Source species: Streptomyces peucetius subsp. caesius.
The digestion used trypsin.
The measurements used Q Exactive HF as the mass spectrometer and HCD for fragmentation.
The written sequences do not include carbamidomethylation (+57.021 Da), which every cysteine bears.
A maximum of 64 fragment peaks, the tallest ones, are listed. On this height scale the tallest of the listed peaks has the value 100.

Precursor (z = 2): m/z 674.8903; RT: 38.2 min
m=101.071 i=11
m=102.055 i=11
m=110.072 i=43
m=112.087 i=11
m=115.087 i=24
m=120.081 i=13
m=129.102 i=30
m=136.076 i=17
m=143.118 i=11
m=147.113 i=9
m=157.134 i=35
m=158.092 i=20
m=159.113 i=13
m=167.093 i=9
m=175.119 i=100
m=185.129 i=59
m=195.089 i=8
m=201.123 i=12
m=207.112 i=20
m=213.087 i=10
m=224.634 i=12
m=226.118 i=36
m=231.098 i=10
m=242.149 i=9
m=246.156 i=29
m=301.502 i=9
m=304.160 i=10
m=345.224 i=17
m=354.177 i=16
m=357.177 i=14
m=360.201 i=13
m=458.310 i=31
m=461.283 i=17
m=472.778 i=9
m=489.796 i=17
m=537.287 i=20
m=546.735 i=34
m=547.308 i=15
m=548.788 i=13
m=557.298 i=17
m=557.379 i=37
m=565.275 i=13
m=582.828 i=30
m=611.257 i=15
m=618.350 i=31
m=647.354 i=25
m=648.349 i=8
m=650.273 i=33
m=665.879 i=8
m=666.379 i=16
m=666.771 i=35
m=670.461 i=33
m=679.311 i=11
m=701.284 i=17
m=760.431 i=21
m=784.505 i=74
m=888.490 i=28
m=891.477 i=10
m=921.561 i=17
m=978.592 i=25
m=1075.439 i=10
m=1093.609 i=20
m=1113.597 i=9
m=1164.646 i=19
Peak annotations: {"y1 +R": 175.119, "y2 +A": 246.156, "y3 +V": 345.224, "y4 +L": 458.310, "y5 +V": 557.379, "y6 +L": 670.461, "y7 +N": 784.505, "y8 +H": 921.561, "y8++": 461.283, "y9 +G": 978.592, "y9++": 489.796, "y10 +D": 1093.609, "y10++": 547.308, "y11 +A": 1164.646, "y11++": 582.828, "y12++ +A": 618.350, "b2 +LA": 185.129, "b6": 565.275, "b7 +N": 679.311, "b9 +LV": 891.477, "y1-NH3": 158.092, "a2": 157.134, "precursor-H2O++": 665.879, "precursor-NH3++": 666.379, "internal-GH-CO": 167.093, "internal-GH": 195.089, "imm. H": 110.072, "imm. R-NH3": 112.087}
Ranking:
1. LAADGHNLVLVAR [99%]
Modified residues: none; Chemical formula: C59H101N19O17; Share of listed intensity explained: 56%; Bonds covered: 12 of 12; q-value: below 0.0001; Source protein: SDR family oxidoreductase (OGH68_21850, A0ABY6ICB5); Measured neutral mass: 1347.766 Da; Residues whose order the peaks leave open: none